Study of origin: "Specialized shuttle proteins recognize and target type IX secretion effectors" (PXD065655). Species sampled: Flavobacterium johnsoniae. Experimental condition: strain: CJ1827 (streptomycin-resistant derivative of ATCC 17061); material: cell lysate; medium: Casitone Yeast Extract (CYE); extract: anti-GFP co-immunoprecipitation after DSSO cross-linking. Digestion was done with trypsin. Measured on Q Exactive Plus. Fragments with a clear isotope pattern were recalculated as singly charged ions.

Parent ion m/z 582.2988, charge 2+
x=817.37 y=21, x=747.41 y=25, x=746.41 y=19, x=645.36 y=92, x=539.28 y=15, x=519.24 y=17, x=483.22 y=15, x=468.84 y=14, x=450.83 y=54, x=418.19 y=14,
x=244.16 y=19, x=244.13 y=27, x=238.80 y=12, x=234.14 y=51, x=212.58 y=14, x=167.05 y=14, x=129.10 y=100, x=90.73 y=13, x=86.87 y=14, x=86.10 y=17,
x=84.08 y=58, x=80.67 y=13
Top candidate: SSDKTPSNISK
Probability correct: 90%
Also possible: none close
Modified residues: none
Chemical formula: C47H82N14O20
Theoretical neutral mass: 1162.5830 Da
Explained intensity: 61%
Bond coverage: 4 of 10
Protein match: MG2 domain-containing protein (Fjoh_1434, A5FK07)
Residues: 55-65
Measured neutral mass: 1162.583 Da
Ions assigned: 84.08 K-17 immonium, 86.10 L/I immonium, 129.10 y1-18, 234.14 y2, 418.19 b4, 519.24 b5, 645.36 y6, 746.41 y7, 817.37 b8